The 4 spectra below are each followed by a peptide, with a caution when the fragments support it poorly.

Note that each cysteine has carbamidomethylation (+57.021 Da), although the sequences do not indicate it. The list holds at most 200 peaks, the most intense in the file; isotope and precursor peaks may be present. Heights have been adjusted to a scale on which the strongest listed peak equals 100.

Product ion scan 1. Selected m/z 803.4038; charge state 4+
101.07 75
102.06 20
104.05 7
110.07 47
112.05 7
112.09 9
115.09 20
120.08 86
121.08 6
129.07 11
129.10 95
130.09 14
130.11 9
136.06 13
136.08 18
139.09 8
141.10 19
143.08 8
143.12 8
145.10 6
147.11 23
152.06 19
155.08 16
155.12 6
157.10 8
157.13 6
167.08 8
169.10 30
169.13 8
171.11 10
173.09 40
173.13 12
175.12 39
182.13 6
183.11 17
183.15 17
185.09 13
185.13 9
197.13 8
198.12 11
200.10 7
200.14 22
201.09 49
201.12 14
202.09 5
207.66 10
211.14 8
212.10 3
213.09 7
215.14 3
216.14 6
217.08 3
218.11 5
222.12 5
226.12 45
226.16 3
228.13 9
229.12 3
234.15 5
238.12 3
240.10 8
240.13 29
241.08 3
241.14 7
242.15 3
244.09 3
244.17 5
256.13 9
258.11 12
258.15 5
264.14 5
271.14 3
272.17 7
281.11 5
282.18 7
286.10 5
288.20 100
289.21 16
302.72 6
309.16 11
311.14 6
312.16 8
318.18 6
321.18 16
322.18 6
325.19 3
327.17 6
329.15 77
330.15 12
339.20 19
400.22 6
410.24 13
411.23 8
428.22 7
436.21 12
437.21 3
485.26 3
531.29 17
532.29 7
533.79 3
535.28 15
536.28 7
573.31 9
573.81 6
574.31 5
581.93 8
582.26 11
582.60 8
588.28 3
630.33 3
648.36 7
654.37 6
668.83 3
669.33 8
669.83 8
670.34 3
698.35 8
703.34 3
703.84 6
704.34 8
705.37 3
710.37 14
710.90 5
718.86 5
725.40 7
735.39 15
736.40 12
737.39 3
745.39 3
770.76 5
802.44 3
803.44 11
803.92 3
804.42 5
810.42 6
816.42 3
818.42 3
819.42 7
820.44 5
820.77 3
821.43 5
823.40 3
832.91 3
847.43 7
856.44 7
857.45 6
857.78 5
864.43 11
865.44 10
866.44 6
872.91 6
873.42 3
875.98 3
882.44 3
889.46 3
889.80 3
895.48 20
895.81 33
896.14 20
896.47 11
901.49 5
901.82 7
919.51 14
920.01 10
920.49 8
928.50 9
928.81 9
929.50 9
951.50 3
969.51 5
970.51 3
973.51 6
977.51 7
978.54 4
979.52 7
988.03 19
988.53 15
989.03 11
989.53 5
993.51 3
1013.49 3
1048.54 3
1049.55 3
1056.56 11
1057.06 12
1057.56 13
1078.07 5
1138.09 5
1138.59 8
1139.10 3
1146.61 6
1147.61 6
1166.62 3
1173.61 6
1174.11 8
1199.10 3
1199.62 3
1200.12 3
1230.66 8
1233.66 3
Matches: {"AEQVPQLAYHHSAFLPRPAS[Phospho]IAVDQDLR at M+1": "80%", "AEQVPQLAYHHS[Phospho]AFLPRPASIAVDQDLR at M+1": "10%"}
Measured neutral mass: 3209.586 Da (M+1 peak)
Fragment ions, assuming the first: 101.07 = immonium Q | 102.06 = immonium E | 110.07 = immonium H | 112.09 = immonium R-NH3 | 120.08 = immonium F | 121.08 = immonium F iso1 | 136.08 = immonium Y | 173.09 = a2 | 175.12 = y1 | 201.09 = b2 | 202.09 = b2 iso1 | 288.20 = y2 | 289.21 = y2 iso1 | 311.14 = b3-H2O | 325.19 = internal-QVP | 329.15 = b3 | 330.15 = b3 iso1 | 339.20 = internal-PQL | 400.22 = a4 | 410.24 = internal-PQLA | 428.22 = b4 | 531.29 = y4 | 532.29 = y4 iso1 | 573.31 = internal-PQLAY | 574.31 = internal-PQLAY iso1 | 705.37 = b19 3+ | 745.39 = y6 | 816.42 = y7 | 875.98 = y16-H3PO4 2+ | 889.46 = y15 2+ | 919.51 = y17-H3PO4 2+ | 920.01 = y17-H3PO4 2+ iso1 | 929.50 = y8 | 973.51 = b17 2+ | 988.03 = y18-H3PO4 2+ | 988.53 = y18-H3PO4 2+ iso1 | 989.03 = y18-H3PO4 2+ iso2 | 989.53 = y18-H3PO4 2+ iso3 | 1048.54 = b19-H2O 2+ | 1056.56 = y19-H3PO4 2+ | 1057.06 = y19-H3PO4 2+ iso1 | 1057.56 = y19-H3PO4 2+ iso2 | 1138.09 = y20-H3PO4 2+ | 1138.59 = y20-H3PO4 2+ iso1 | 1139.10 = y20-H3PO4 2+ iso2 | 1166.62 = y11-H3PO4 | 1173.61 = y21-H3PO4 2+ | 1174.11 = y21-H3PO4 2+ iso1 | 1233.66 = b23-H3PO4 2+

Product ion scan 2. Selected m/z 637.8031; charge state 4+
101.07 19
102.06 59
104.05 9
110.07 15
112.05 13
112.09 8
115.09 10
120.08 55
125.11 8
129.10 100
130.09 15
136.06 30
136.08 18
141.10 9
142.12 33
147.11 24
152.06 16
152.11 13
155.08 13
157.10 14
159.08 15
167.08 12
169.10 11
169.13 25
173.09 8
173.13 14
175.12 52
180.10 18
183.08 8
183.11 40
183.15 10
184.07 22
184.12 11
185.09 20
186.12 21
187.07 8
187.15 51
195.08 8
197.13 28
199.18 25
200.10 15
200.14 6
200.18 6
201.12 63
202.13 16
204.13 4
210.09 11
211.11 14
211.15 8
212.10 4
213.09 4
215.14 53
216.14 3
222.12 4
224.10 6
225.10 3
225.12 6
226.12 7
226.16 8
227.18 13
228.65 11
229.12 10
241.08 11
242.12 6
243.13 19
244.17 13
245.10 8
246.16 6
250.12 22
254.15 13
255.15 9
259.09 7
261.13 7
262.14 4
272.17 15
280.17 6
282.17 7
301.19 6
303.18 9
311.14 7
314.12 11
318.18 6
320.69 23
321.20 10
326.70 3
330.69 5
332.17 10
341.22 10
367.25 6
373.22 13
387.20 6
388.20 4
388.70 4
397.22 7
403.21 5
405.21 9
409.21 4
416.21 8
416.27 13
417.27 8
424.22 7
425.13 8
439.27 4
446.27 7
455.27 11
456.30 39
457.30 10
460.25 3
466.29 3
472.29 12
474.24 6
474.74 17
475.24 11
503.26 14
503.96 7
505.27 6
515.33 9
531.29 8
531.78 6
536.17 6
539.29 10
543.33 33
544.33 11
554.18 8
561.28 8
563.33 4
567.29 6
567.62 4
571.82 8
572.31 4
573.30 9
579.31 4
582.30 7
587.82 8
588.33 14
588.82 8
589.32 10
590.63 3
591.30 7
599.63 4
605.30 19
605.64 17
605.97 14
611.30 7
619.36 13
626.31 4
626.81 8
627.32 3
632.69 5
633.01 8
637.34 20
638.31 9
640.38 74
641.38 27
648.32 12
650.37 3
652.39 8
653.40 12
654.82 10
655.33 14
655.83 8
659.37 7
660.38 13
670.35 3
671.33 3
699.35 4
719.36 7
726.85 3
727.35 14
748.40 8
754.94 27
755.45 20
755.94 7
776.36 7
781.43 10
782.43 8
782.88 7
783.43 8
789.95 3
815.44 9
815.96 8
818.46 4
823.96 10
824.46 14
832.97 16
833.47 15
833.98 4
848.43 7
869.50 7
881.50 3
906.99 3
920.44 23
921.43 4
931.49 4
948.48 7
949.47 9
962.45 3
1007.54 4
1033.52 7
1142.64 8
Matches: {"LTGTS[Phospho]PM[Oxidation]SS[Phospho]PIRPGYGKPSPLAR at M+2": "65%", "LTGTS[Phospho]PM[Oxidation]S[Phospho]SPIRPGYGKPSPLAR at M+2": "15%", "LTGT[Phospho]SPM[Oxidation]SS[Phospho]PIRPGYGKPSPLAR at M+2": "5%", "something else": "15%"}
Measured neutral mass: 2547.183 Da (M+2 peak)
Fragment ions, assuming the first: 104.05 = immonium M | 112.09 = immonium R-NH3 | 136.08 = immonium Y | 175.12 = y1 | 187.15 = a2 | 197.13 = b2-H2O | 215.14 = b2 | 216.14 = b2 iso1 | 228.65 = y4 2+ | 244.17 = a3 | 246.16 = y2 | 254.15 = b3-H2O | 272.17 = y5 2+ | 320.69 = y6 2+ | 321.20 = y6 2+ iso1 | 367.25 = internal-PIR | 439.27 = y4-NH3 | 456.30 = y4 | 457.30 = y4 iso1 | 503.26 = internal-PGYGK | 539.29 = b6-H3PO4 | 543.33 = y5 | 544.33 = y5 iso1 | 571.82 = y11 2+ | 640.38 = y6 | 641.38 = y6 iso1 | 754.94 = y14 2+ | 755.45 = y14 2+ iso1 | 755.94 = y14 2+ iso2 | 832.97 = y16-H3PO4 2+ | 833.47 = y16-H3PO4 2+ iso1 | 833.98 = y16-H3PO4 2+ iso2 | 1142.64 = y11

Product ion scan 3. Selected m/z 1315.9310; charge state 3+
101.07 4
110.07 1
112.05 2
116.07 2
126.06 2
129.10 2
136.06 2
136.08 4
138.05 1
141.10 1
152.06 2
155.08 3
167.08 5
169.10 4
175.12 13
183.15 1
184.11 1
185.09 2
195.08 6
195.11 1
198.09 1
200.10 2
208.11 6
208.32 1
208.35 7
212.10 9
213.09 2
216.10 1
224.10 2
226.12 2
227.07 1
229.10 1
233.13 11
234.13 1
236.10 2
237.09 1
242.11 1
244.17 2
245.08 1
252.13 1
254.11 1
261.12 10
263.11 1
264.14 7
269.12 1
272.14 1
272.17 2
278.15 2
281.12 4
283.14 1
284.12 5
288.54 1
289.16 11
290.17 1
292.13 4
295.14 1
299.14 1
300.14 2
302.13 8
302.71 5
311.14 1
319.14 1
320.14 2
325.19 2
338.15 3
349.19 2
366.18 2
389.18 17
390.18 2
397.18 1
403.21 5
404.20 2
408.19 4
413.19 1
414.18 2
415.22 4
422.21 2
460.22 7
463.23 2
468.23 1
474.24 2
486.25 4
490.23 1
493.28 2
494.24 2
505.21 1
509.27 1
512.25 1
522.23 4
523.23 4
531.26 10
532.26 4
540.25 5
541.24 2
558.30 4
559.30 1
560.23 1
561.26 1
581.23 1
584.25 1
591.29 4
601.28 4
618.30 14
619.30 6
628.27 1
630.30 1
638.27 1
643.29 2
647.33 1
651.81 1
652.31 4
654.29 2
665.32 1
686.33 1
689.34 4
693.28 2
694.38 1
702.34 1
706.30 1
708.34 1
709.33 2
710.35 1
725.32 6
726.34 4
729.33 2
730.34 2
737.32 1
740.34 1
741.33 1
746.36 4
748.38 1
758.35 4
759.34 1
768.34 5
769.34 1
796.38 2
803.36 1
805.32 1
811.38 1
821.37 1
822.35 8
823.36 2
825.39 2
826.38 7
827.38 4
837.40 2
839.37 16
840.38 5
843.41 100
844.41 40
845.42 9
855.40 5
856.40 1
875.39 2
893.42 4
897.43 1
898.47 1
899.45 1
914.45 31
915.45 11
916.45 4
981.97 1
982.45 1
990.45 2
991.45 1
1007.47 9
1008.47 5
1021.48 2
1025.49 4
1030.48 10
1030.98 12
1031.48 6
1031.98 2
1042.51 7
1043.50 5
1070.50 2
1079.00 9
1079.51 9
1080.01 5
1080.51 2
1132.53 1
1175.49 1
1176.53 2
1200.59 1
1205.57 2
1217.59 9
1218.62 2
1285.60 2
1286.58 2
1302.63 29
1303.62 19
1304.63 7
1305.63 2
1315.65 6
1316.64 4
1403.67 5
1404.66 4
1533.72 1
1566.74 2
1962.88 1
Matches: {"NPSGPSPMAPAPLNTTSS[Phospho]PPPGNQYTPYQAPGASGANNR at M+2": "60%", "NPSGPSPMAPAPLNTTS[Phospho]SPPPGNQYTPYQAPGASGANNR at M+2": "15%", "NPSGPSPMAPAPLNTT[Phospho]SSPPPGNQYTPYQAPGASGANNR at M+2": "10%", "NPSGPSPMAPAPLNT[Phospho]TSSPPPGNQYTPYQAPGASGANNR at M+2": "10%"}
Measured neutral mass: 3944.771 Da (M+2 peak)
Fragment ions, assuming the first: 101.07 = immonium Q | 136.08 = immonium Y | 141.10 = internal-AP-CO | 155.08 = internal-GP | 167.08 = internal-PS-H2O | 169.10 = internal-AP | 175.12 = y1 | 184.11 = a2 | 185.09 = internal-PS | 195.08 = b2-NH3 | 195.11 = internal-PP | 198.09 = internal-NT-H2O | 200.10 = internal-QA | 212.10 = b2 | 216.10 = internal-NT | 224.10 = internal-PSG-H2O | 226.12 = internal-APG | 229.10 = internal-PM | 233.13 = internal-PY-CO | 234.13 = internal-PY-CO iso1 | 242.11 = internal-PSG | 252.13 = internal-PPG | 261.12 = internal-PY | 264.14 = internal-QY-CO | 269.12 = internal-PGN | 272.14 = y2-NH3 | 281.12 = b3-H2O | 289.16 = y2 | 290.17 = y2 iso1 | 292.13 = internal-QY | 299.14 = b3 | 300.14 = internal-PMA | 325.19 = internal-PLN | 338.15 = b4-H2O | 349.19 = internal-PPPG | 366.18 = internal-PPGN | 389.18 = internal-PYQ | 390.18 = internal-PYQ iso1 | 397.18 = internal-PGNQ | 403.21 = y3 | 413.19 = internal-PSPM | 422.21 = y9 2+ | 460.22 = internal-PYQA | 463.23 = internal-PPPGN | 468.23 = internal-PMAPA | 474.24 = y4 | 493.28 = internal-PAPLN | 494.24 = internal-PPGNQ | 512.25 = a6 | 522.23 = b6-H2O | 531.26 = y5 | 540.25 = b6 | 591.29 = internal-PPPGNQ | 601.28 = y6-NH3 | 618.30 = y6 | 619.30 = y6 iso1 | 643.29 = y13-NH3 2+ | 651.81 = y13 2+ | 652.31 = y13 2+ iso1 | 689.34 = y7 | 702.34 = y14 2+ | 729.33 = y8-NH3 | 730.34 = y8-NH3 iso1 | 746.36 = y8 | 768.34 = b8 | 769.34 = b8 iso1 | 811.38 = a9 | 821.37 = b9-H2O | 822.35 = b9-NH3 | 825.39 = y9-H2O | 826.38 = y9-NH3 | 827.38 = y9-NH3 iso1 | 839.37 = b9 | 840.38 = b9 iso1 | 843.41 = y9 | 844.41 = y9 iso1 | 845.42 = y9 iso2 | 897.43 = y10-NH3 | 914.45 = y10 | 915.45 = y10 iso1 | 916.45 = y10 iso2 | 981.97 = y19 2+ | 990.45 = b11-NH3 | 1007.47 = b11 | 1008.47 = b11 iso1 | 1021.48 = y20-H2O 2+ | 1025.49 = y11-NH3 | 1030.48 = y20 2+ | 1030.98 = y20 2+ iso1 | 1031.48 = y20 2+ iso2 | 1031.98 = y20 2+ iso3 | 1042.51 = y11 | 1070.50 = y21-NH3 2+ | 1079.00 = y21 2+ | 1079.51 = y21 2+ iso1 | 1080.01 = y21 2+ iso2 | 1080.51 = y21 2+ iso3 | 1200.59 = b13-NH3 | 1205.57 = y12 | 1217.59 = b13 | 1285.60 = y13-NH3 | 1302.63 = y13 | 1303.62 = y13 iso1 | 1304.63 = y13 iso2 | 1305.63 = y13 iso3 | 1403.67 = y14 | 1533.72 = b16 | 1566.74 = y15

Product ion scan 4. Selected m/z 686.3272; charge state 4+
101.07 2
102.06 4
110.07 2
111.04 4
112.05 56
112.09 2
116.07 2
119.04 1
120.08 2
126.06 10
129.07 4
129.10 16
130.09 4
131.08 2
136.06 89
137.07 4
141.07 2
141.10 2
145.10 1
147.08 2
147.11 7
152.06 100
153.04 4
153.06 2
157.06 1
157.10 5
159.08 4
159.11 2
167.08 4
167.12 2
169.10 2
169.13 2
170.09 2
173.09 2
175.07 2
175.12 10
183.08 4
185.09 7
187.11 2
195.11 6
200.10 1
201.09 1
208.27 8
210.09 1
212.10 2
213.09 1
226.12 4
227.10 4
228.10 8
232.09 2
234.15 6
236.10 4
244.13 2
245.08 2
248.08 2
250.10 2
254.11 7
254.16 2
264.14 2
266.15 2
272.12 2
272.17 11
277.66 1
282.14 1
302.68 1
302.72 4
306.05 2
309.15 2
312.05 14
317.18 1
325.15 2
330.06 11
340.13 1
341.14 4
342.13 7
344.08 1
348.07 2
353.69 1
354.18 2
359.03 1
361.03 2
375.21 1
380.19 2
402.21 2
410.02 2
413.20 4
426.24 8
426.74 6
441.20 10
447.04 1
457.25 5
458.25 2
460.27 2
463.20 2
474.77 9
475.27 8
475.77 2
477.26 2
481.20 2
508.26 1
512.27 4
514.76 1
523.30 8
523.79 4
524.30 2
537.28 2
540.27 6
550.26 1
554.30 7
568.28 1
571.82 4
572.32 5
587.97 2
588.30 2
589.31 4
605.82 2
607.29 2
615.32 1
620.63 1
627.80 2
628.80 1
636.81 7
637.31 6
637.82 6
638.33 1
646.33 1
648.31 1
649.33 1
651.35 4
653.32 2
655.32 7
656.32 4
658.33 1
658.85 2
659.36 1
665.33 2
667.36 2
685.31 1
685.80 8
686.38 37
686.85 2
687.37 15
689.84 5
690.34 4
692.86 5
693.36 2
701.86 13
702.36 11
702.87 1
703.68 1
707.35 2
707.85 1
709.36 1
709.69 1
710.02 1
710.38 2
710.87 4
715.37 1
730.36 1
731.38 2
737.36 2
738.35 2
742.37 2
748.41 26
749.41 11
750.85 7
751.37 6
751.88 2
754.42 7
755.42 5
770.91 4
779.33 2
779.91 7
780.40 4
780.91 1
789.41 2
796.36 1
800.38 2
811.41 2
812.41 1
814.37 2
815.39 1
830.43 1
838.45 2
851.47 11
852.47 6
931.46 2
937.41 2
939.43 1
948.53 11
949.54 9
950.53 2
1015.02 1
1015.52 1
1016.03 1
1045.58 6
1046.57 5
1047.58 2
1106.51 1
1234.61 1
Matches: {"ASSPSSPPAGGSTGVSSARPSS[Phospho]PPPPGGAR at M+2": "45%", "ASSPSSPPAGGSTGVS[Phospho]SARPSSPPPPGGAR at M+2": "25%", "ASSPSSPPAGGSTGVSSARPS[Phospho]SPPPPGGAR at M+2": "10%", "ASSPSSPPAGGSTGVSS[Phospho]ARPSSPPPPGGAR at M+2": "5%"}
Measured neutral mass: 2741.280 Da (M+2 peak)
Fragment ions, assuming the first: 112.09 = immonium R-NH3 | 131.08 = a2 | 141.07 = b2-H2O | 159.08 = b2 | 175.12 = y1 | 228.10 = b3-H2O | 277.66 = y6 2+ | 325.15 = b4-H2O | 457.25 = y5 | 458.25 = y5 iso1 | 537.28 = y6-NH3 | 550.26 = y11 2+ | 554.30 = y6 | 651.35 = y7 | 701.86 = y15-H3PO4 2+ | 702.36 = y15-H3PO4 2+ iso1 | 702.87 = y15-H3PO4 2+ iso2 | 731.38 = y8-NH3 | 748.41 = y8 | 749.41 = y8 iso1 | 750.85 = y15 2+ | 779.91 = y17-H3PO4 2+ | 800.38 = y16 2+ | 830.43 = y18-H3PO4 2+ | 1015.02 = y23-H3PO4 2+ | 1015.52 = y23-H3PO4 2+ iso1 | 1016.03 = y23-H3PO4 2+ iso2 | 1234.61 = b29-H3PO4 2+

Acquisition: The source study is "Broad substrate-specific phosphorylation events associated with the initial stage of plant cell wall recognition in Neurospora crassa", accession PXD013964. Species: Neurospora crassa. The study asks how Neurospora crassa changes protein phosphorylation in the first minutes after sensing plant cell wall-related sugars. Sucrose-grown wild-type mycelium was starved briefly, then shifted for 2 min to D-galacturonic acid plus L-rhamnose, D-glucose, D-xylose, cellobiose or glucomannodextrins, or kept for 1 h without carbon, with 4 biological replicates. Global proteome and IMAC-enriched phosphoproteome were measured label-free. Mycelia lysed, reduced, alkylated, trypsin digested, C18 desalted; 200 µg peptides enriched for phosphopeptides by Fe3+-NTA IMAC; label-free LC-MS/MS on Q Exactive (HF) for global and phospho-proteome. Digestion enzyme: trypsin.